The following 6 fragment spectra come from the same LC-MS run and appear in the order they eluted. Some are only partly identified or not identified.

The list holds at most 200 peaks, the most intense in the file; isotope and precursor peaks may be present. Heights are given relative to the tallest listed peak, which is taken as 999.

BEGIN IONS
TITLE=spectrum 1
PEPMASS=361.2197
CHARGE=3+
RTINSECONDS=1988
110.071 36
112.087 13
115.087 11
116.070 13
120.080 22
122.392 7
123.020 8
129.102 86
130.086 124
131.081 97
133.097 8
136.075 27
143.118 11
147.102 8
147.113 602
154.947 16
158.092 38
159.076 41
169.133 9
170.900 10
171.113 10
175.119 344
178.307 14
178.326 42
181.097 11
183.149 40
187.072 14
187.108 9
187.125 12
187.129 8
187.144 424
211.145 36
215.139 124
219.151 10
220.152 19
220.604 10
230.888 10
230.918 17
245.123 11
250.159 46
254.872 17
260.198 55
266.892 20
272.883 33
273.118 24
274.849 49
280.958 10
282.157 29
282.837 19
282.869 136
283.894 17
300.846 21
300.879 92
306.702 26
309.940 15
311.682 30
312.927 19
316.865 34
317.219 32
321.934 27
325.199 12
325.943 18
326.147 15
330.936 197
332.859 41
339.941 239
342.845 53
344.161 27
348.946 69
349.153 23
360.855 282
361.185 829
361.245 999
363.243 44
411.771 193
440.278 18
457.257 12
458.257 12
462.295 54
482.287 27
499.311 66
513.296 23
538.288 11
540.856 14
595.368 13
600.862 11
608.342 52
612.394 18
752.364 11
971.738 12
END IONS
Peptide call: SATPLLPARR
Confidence: very high
Chemical formula: C47H84N16O13; Calculated monoisotopic mass: 1080.6404 Da; Share of listed intensity explained: 17%; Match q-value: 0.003; Observed mass: 1080.637 Da
Ions assigned:
175.119	y1+
499.311	y4+
250.159	y4++
612.394	y5+
306.702	y5++
363.243	y6++
411.771	y7++
274.849	y7+++
462.295	y8++
159.076	b2+
158.092	y1-NH3+
482.287	y4-NH3+
595.368	y5-NH3+
131.081	a2+
325.199	int(PAR)
112.087	immonium R-NH3

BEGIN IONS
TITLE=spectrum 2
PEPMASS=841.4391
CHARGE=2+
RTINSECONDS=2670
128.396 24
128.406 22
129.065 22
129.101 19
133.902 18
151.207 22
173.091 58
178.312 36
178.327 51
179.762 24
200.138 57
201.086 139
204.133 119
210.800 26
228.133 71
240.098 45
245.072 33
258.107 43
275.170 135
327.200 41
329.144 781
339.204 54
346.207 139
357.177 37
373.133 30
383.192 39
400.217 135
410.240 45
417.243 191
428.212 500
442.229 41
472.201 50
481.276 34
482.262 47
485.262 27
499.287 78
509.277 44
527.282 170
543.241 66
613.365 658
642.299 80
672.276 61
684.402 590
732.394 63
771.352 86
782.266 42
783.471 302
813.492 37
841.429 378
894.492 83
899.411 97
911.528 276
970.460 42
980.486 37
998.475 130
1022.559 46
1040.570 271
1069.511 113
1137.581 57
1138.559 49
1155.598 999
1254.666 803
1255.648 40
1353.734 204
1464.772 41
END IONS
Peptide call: AQ[+0.9840]QVVDEQVAPVAAAGK
Confidence: very high
Chemical formula: C72H120N20O26; Calculated monoisotopic mass: 1680.8683 Da; Share of listed intensity explained: 85%; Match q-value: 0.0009; Observed mass: 1680.864 Da
Ions assigned:
204.133	y2+
275.170	y3+
346.207	y4+
417.243	y5+
613.365	y7+
684.402	y8+
783.471	y9+
911.528	y10+
1040.570	y11+
1155.598	y12+
1254.666	y13+
1353.734	y14+
201.086	b2+
329.144	b3+
428.212	b4+
527.282	b5+
771.352	b7+
899.411	b8+
998.475	b9+
1069.511	b10+
129.101	y1-H2O+
400.217	y5-NH3+
499.287	y6-NH3+
1022.559	y11-H2O+
1137.581	y12-H2O+
1464.772	y15-NH3+
732.394	y15-H2O++
173.091	a2+
129.065	int(AG)
200.138	int(QV-CO)
228.133	int(QV)
258.107	int(Q[+0.9840]Q)
327.200	int(QVV)
339.204	int(APVA)
357.177	int(Q[+0.9840]QV)
373.133	int(DEQ)
410.240	int(PVAAA)
442.229	int(QVVD)
472.201	int(VDEQ)

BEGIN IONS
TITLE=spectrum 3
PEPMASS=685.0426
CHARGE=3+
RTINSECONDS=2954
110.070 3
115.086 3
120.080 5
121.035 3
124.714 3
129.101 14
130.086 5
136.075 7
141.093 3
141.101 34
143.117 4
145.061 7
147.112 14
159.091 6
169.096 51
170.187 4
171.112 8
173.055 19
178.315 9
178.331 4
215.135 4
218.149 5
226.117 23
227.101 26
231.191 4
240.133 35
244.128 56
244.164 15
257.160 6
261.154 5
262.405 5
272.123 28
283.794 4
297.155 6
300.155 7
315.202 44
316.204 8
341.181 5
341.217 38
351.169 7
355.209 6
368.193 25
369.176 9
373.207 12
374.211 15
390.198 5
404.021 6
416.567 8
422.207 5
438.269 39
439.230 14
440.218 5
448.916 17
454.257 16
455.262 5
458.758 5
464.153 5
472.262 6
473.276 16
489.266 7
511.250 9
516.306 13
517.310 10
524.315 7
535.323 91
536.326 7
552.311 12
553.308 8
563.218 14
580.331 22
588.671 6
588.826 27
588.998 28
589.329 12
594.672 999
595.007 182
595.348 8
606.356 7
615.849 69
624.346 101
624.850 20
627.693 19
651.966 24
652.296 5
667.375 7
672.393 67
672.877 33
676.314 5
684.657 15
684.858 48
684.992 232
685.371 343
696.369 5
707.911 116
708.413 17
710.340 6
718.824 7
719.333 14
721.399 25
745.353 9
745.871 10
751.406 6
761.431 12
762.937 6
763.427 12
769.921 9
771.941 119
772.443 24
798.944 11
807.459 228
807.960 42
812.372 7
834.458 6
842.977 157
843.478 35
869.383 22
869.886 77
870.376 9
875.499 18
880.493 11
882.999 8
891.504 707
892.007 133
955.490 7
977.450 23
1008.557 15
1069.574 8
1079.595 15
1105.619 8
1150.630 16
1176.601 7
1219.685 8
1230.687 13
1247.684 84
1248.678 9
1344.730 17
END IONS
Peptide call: N[+0.9840]GVPAAQALAQRPTAAPPPPK
Confidence: very high
Chemical formula: C91H149N27O27; Calculated monoisotopic mass: 2052.1116 Da; Share of listed intensity explained: 67%; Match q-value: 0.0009; Observed mass: 2052.106 Da
Ions assigned:
147.112	y1+
244.164	y2+
341.217	y3+
171.112	y3++
438.269	y4+
535.323	y5+
606.356	y6+
875.499	y9+
516.306	y10++
580.331	y11++
1230.687	y12+
615.849	y12++
672.393	y13++
707.911	y14++
771.941	y15++
807.459	y16++
842.977	y17++
891.504	y18++
594.672	y18+++
627.693	y19+++
173.055	b2+
272.123	b3+
369.176	b4+
511.250	b6+
710.340	b8+
129.101	y1-H2O+
130.086	y1-NH3+
762.937	y15-H2O++
763.427	y15-NH3++
798.944	y16-NH3++
834.458	y17-NH3++
351.169	b4-H2O+
422.207	b5-H2O+
145.061	a2+
244.128	a3+
341.181	a4+
141.101	int(PA-CO)
169.096	int(PA)
240.133	int(PAA)
355.209	int(RPT)
368.193	int(PAAQ)
439.230	int(PAAQA)
552.311	int(PAAQAL)
536.326	y5+ isotope
595.007	y18+++ isotope
708.413	y14++ isotope
772.443	y15++ isotope
807.960	y16++ isotope
843.478	y17++ isotope
892.007	y18++ isotope

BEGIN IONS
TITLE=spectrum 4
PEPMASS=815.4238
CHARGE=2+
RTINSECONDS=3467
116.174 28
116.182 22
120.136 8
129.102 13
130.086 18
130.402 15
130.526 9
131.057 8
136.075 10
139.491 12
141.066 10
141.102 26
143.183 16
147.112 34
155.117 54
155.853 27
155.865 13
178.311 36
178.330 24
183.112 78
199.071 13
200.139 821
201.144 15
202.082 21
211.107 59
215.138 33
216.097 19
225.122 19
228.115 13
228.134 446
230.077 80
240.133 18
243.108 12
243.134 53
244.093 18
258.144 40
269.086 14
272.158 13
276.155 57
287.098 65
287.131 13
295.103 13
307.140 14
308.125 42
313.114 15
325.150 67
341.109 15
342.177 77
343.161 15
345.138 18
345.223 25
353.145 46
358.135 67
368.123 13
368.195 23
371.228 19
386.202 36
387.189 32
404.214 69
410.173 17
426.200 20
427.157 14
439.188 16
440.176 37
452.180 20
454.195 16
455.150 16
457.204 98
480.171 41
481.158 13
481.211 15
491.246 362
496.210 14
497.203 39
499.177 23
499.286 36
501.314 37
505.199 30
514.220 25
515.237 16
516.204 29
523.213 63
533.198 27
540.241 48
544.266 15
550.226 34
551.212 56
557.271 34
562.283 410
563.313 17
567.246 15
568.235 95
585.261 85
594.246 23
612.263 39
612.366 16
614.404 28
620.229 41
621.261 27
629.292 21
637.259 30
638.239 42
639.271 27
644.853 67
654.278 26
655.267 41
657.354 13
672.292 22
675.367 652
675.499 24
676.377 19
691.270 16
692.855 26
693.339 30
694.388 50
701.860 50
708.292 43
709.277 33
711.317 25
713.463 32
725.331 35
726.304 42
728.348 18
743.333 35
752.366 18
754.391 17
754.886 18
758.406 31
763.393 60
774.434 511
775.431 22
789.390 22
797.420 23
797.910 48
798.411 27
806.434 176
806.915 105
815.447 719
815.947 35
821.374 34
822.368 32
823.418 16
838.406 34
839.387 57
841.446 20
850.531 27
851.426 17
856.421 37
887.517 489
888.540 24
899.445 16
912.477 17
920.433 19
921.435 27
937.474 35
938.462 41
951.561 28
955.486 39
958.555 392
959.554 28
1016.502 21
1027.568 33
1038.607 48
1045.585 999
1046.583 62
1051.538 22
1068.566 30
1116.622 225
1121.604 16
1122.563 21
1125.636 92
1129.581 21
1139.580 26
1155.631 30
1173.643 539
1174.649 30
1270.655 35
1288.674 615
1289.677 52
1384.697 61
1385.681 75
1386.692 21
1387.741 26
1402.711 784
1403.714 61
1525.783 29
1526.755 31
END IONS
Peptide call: NLNDGASALVLASQEK
Confidence: very high
Chemical formula: C68H116N20O26; Calculated monoisotopic mass: 1628.8370 Da; Share of listed intensity explained: 72%; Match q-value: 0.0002; Observed mass: 1628.833 Da
Ions assigned:
147.112	y1+
276.155	y2+
404.214	y3+
491.246	y4+
562.283	y5+
675.367	y6+
774.434	y7+
887.517	y8+
958.555	y9+
1045.585	y10+
1116.622	y11+
1173.643	y12+
1288.674	y13+
1402.711	y14+
701.860	y14++
758.406	y15++
228.134	b2+
342.177	b3+
457.204	b4+
514.220	b5+
585.261	b6+
672.292	b7+
743.333	b8+
856.421	b9+
955.486	b10+
1068.566	b11+
129.102	y1-H2O+
130.086	y1-NH3+
258.144	y2-H2O+
386.202	y3-H2O+
387.189	y3-NH3+
544.266	y5-H2O+
657.354	y6-H2O+
1027.568	y10-H2O+
1155.631	y12-H2O+
1270.655	y13-H2O+
1384.697	y14-H2O+
1385.681	y14-NH3+
692.855	y14-H2O++
211.107	b2-NH3+
325.150	b3-NH3+
439.188	b4-H2O+
440.176	b4-NH3+
496.210	b5-H2O+
497.203	b5-NH3+
567.246	b6-H2O+
568.235	b6-NH3+
654.278	b7-H2O+
655.267	b7-NH3+
726.304	b8-NH3+
838.406	b9-H2O+
839.387	b9-NH3+
937.474	b10-H2O+
938.462	b10-NH3+
1051.538	b11-NH3+
200.139	a2+
806.915	p-NH3++
202.082	int(ND-CO)
216.097	int(SQ)
230.077	int(ND)
244.093	int(DGA)
272.158	int(SAL)
287.098	int(NDG)
343.161	int(LND)
345.138	int(SQE)
358.135	int(NDGA)
371.228	int(SALV)
201.144	a2+ isotope
775.431	y7+ isotope
959.554	y9+ isotope
1046.583	y10+ isotope
1174.649	y12+ isotope
1289.677	y13+ isotope
1386.692	y14-NH3+ isotope
1403.714	y14+ isotope

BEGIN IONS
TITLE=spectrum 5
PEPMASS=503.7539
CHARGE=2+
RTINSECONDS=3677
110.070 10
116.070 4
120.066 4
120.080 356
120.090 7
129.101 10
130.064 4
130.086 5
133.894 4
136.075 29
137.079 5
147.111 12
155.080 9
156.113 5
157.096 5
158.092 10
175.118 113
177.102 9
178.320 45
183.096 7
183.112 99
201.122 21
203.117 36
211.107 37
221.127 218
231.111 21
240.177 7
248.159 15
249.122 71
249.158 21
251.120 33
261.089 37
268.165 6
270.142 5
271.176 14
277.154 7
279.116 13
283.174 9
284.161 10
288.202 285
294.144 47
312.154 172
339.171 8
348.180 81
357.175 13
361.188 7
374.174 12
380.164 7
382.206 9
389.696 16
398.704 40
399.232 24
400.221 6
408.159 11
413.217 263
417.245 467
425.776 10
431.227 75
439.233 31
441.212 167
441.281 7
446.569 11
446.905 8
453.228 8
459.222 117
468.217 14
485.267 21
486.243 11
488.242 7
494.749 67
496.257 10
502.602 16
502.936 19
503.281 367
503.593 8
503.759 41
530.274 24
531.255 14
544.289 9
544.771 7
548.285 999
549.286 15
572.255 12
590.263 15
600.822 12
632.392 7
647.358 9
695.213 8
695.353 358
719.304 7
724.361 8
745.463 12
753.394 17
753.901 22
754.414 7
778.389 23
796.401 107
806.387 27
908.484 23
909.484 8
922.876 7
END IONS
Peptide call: [-18.0106]-EVTFMELR
Confidence: moderate
Observed mass: 1005.493 Da
Ions assigned:
175.118	y1+
288.202	y2+
417.245	y3+
548.285	y4+
695.353	y5+
348.180	y5++
796.401	y6+
398.704	y6++
211.107	b2+
312.154	b3+
459.222	b4+
590.263	b5+
719.304	b6+
158.092	y1-NH3+
271.176	y2-NH3+
399.232	y3-H2O+
400.221	y3-NH3+
530.274	y4-H2O+
531.255	y4-NH3+
339.171	y5-H2O++
778.389	y6-H2O+
389.696	y6-H2O++
439.233	y7-H2O++
294.144	b3-H2O+
441.212	b4-H2O+
572.255	b5-H2O+
183.112	a2+
284.161	a3+
431.227	a4+
494.749	p-H2O++
201.122	int(VT)
221.127	int(TF-CO)
231.111	int(TF-H2O)
249.122	int(TF)
251.120	int(FM-CO)
261.089	int(ME)
279.116	int(FM)
374.174	int(MEL)
380.164	int(TFM)
408.159	int(FME)
120.080	immonium F
549.286	y4+ isotope

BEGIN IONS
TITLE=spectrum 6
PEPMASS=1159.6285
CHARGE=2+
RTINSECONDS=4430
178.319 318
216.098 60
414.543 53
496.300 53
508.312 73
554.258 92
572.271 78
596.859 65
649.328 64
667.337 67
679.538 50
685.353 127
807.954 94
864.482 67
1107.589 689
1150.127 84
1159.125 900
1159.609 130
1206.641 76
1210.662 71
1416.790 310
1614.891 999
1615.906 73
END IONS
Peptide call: SQLSSSLPTPLVPSQLGEHLAR selected as M+1
Confidence: high
Chemical formula: C101H169N29O33; Calculated monoisotopic mass: 2316.2438 Da; Share of listed intensity explained: 82%; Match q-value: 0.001; Observed mass: 2317.242 Da (M+1 peak)
Ions assigned:
496.300	y4+
1107.589	y10+
1206.641	y11+
1416.790	y13+
1614.891	y15+
807.954	y15++
864.482	y16++
216.098	b2+
1210.662	b12+
572.271	b6-H2O+
685.353	b7-H2O+
1150.127	p-H2O++
1159.125	p++
508.312	int(PTPLV)
1615.906	y15+ isotope

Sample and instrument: The study covers Yarrowia lipolytica and Rhodotorula toruloides. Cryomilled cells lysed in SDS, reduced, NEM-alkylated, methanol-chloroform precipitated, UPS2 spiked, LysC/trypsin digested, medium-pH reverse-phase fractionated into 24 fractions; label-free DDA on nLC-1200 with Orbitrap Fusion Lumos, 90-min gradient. Sample details: strain: IFO0880; material: cells; method: label-free data-dependent acquisition, Orbitrap Fusion Lumos. Enzyme used for proteolysis: trypsin. The method of fragmentation was HCD.